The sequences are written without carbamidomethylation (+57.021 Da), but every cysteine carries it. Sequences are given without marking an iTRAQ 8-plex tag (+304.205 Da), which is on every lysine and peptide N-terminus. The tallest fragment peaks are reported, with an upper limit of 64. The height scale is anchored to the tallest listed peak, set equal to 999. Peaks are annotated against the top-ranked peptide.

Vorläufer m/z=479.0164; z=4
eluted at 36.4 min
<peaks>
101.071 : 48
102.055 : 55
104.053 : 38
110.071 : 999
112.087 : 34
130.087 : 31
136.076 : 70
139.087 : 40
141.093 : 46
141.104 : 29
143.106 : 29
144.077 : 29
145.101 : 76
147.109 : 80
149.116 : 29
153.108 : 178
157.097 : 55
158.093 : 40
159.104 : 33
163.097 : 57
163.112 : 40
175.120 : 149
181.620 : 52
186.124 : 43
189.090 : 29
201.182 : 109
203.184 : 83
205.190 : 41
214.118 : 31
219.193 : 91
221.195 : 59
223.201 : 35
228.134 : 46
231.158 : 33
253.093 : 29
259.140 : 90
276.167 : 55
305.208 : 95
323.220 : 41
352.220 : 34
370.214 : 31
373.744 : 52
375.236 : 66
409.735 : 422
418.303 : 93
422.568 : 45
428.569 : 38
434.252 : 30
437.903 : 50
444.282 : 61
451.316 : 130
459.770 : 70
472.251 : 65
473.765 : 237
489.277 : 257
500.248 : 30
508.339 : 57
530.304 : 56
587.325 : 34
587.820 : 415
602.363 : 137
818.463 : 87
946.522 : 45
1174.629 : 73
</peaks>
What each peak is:
175.120 → y1
276.167 → y2
375.236 → y3
489.277 → y4
602.363 → y5
370.214 → y6++
231.158 → b1++
352.220 → b3++
818.463 → b4
409.735 → b4++
946.522 → b5
473.765 → b5++
530.304 → b6++
1174.629 → b7
587.820 → b7++
437.903 → b8+++
158.093 → y1-NH3
259.140 → y2-NH3
472.251 → y4-NH3
186.124 → internal NV-CO
214.118 → internal NV
228.134 → internal LN
253.093 → internal DH
101.071 → imm(Q)
102.055 → imm(E)
110.071 → imm(H)
112.087 → imm(R-NH3)
Putative peptide: RLEDQLDHLNVTR - almost certain
Mods: only the fixed ones; Calculated mass: 1912.0433 Da; Backbone bonds with an ion: 11 of 12; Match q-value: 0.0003; Precursor neutral mass: 1912.036 Da

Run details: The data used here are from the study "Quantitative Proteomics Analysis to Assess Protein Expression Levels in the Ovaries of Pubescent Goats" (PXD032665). The analysed material came from Capra hircus. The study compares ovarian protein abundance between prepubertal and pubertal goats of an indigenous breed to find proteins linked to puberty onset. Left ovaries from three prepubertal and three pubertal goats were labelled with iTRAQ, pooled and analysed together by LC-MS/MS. Enzymatic digestion was performed using trypsin. Analysis was carried out on Q Exactive HF.